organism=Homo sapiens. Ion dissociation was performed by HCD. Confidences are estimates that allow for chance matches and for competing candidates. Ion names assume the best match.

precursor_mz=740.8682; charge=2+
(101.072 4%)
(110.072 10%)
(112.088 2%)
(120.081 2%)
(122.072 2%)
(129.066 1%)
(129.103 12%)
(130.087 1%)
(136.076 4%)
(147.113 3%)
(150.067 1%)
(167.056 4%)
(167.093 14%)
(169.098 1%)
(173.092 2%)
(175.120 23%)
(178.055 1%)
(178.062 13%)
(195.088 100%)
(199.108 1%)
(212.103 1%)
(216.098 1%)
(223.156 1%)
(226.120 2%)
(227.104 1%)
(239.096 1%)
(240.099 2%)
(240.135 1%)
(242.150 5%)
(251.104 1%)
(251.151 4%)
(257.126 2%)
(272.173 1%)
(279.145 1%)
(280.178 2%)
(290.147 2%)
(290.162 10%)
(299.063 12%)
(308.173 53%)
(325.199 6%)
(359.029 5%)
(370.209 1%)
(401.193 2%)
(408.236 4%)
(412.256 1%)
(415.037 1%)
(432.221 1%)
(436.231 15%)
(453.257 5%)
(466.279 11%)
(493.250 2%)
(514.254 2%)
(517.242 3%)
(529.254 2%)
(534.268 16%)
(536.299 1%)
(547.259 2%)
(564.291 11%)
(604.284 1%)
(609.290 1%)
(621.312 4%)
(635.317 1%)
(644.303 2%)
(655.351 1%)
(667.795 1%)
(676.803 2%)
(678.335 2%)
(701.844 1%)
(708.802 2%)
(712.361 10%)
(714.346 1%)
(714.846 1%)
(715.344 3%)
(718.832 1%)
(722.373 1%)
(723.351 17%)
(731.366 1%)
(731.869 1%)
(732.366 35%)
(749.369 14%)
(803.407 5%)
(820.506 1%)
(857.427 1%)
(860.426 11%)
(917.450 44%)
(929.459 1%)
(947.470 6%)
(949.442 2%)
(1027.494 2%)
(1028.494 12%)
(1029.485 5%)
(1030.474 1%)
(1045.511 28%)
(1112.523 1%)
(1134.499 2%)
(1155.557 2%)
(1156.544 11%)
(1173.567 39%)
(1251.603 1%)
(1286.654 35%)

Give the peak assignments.
101.072 is immonium Q; 110.072 is immonium H; 112.088 is immonium R-NH3; 120.081 is immonium F; 129.066 is int(GA); 167.093 is a2; 169.098 is int(AP); 175.120 is y1; 195.088 is b2; 199.108 is int(PT); 223.156 is int(HL-CO); 226.120 is int(GAP); 242.150 is int(LQ); 251.151 is int(HL); 257.126 is int(QQ); 280.178 is a3; 290.147 is y2; 290.162 is b3-H2O; 308.173 is b3; 370.209 is int(LQQ); 408.236 is a4; 436.231 is b4; 514.254 is b11-NH3^2+; 517.242 is y4-NH3; 534.268 is y4; 536.299 is a5; 547.259 is b5-NH3; 564.291 is b5; 604.284 is b6-NH3; 621.312 is b6; 635.317 is y5; 678.335 is b7; 712.361 is y13^2+; 715.344 is y6-NH3; 731.366 is b8-H2O; 731.869 is parent-H2O^2+; 732.366 is y6; 749.369 is b8; 803.407 is y7; 860.426 is y8; 917.450 is y9; 929.459 is b10-H2O; 947.470 is b10; 1027.494 is b11-NH3; 1045.511 is y10; 1155.557 is y11-H2O; 1156.544 is y11-NH3; 1173.567 is y11; 1286.654 is y12

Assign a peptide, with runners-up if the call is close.
GHLQQGGAPTPFDR
Posterior probability: 99%

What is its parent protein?
ATP-dependent 6-phosphofructokinase, liver type (PFKL, P17858), residues 659 to 672.

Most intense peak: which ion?
m/z 195.088 = b2; the first 2 residues (GH), charge 1+.

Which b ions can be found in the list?
b2, b3, b4, b5, b6, b7, b8 and b10.

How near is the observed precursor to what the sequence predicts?
The theoretical m/z is 740.8682, which gives an error of 0.0 ppm.